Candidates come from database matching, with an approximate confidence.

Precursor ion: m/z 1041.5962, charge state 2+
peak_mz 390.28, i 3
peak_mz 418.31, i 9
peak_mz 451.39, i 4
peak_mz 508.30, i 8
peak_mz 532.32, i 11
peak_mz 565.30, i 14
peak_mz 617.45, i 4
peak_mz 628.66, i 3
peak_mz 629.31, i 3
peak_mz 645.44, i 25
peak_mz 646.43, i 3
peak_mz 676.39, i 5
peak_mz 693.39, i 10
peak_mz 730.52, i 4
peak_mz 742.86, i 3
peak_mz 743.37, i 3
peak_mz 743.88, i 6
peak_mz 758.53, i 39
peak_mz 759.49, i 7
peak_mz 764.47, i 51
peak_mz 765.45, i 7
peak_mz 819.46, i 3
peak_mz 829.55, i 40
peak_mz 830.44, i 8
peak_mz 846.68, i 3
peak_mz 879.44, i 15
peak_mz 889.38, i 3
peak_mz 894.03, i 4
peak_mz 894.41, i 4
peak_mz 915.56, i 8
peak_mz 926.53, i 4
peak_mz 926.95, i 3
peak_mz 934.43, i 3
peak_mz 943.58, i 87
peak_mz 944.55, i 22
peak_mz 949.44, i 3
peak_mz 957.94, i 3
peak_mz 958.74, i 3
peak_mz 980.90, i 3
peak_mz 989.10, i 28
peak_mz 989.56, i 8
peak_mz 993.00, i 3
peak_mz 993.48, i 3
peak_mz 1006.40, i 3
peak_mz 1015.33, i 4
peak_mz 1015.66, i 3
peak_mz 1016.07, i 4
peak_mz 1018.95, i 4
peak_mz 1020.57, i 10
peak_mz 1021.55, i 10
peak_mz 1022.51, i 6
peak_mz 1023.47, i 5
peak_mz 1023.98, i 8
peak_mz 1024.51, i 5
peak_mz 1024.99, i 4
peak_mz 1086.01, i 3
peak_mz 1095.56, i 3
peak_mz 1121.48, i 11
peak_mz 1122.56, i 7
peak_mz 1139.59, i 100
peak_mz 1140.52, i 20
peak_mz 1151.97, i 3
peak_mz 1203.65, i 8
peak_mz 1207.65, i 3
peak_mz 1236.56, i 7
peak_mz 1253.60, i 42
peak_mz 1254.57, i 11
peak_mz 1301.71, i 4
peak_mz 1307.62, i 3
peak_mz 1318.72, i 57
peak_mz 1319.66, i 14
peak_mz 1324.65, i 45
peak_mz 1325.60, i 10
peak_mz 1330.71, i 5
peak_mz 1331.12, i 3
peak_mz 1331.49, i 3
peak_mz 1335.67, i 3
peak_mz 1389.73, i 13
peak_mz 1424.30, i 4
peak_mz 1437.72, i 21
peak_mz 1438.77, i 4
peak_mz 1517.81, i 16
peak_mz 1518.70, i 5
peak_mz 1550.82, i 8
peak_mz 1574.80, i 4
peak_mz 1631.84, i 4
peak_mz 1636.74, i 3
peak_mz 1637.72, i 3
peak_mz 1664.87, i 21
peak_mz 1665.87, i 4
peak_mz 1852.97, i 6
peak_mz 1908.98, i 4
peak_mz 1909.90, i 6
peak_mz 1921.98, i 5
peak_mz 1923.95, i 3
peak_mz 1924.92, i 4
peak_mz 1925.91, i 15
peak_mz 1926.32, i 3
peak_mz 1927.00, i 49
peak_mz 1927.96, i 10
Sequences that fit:
- [TMTpro]-LNLLANPYDAQGGK[TMTpro], confident
Elemental formula: C81[13C]14H154N20[15N]4O27
Theoretical neutral mass: 2081.1766 Da
Error: +0.6 ppm
Backbone bonds with an ion: 12 of 13
Protein match: Glycosyl hydrolase (KY5_7052c, A0A291QJS6)
Residues: 105-118
Organism: Streptomyces formicae
Order not fixed by the main ion series: P7-Y8
Peak labels: 1139.59 (y8); 943.58 (b6); 1318.72 (b9); 764.47 (y5); 1324.65 (y10); 1253.60 (y9); 829.55 (b5); 758.53 (b4); 645.44 (b3); 944.55 (b6 M+1); 1664.87 (y13); 1437.72 (y11); 1140.52 (y8 M+1); 1517.81 (b11); 879.44 (y6); 565.30 (y3); 1319.66 (b9 M+1); 1389.73 (b10); 532.32 (b2); 1254.57 (y9 M+1); 1121.48 (y8-H2O); 693.39 (y4); 1325.60 (y10 M+1); 418.31 (b1); 1203.65 (b8); 508.30 (y2); 830.44 (b5 M+1); 1550.82 (y12); 915.56 (a6); 765.45 (y5 M+1); 1236.56 (y9-NH3); 759.49 (b4 M+1); 676.39 (y4-NH3); 1518.70 (b11 M+1); 1574.80 (b12); 451.39 (y1); 926.53 (b6-NH3); 730.52 (a4); 1631.84 (b13); 1665.87 (y13 M+1); 1438.77 (y11 M+1); 1301.71 (b9-NH3); 617.45 (a3); 646.43 (b3 M+1); 390.28 (a1); 1307.62 (y10-NH3)

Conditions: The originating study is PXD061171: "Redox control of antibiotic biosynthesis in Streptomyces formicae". Sample species: Streptomyces formicae. Sample conditions: material: whole-cell biomass; medium: SFM agar; time: 5 days growth. The proteins had been digested by trypsin. Run on Orbitrap Eclipse, fragmented with CID. Expect fragment mass errors of up to 0.5 m/z.